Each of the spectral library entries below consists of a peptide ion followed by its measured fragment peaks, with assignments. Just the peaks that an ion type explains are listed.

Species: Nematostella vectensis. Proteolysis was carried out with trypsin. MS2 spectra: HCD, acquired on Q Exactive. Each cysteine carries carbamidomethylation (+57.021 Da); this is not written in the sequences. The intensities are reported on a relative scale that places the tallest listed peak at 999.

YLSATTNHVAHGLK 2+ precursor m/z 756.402
1) 110.072(999) [immonium H]
2) 129.102(195) [y1-H2O]
3) 136.076(525) [immonium Y]
4) 147.113(170) [y1]
5) 249.160(684) [a2]
6) 252.109(763) [int. NH]
7) 277.155(322) [b2]
8) 317.219(198) [y3]
9) 346.177(88) [b3-H2O]
10) 364.187(114) [b3]
11) 454.275(115) [y4]
12) 525.314(166) [y5]
13) 609.325(106) [y12-H2O²⁺]
14) 609.816(97) [y12-NH3²⁺]
15) 618.328(420) [y12²⁺]
16) 674.870(108) [y13²⁺]
17) 761.447(107) [y7]
18) 875.478(93) [y8]
19) 976.535(132) [y9]
20) 1077.577(159) [y10]
21) 1235.650(299) [y12]
How sure: 99%

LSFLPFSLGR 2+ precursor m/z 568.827
1) 86.097(964) [immonium L/I]
2) 120.081(956) [immonium F]
3) 173.128(115) [a2]
4) 175.119(152) [y1]
5) 201.123(147) [b2]
6) 235.108(58) [int. SF]
7) 330.181(535) [b3-H2O]
8) 338.692(240) [y6²⁺]
9) 348.191(159) [b3]
10) 579.323(54) [y5]
11) 676.376(999) [y6]
12) 789.461(117) [y7]
13) 936.524(93) [y8]
14) 1023.561(63) [y9]
How sure: 99%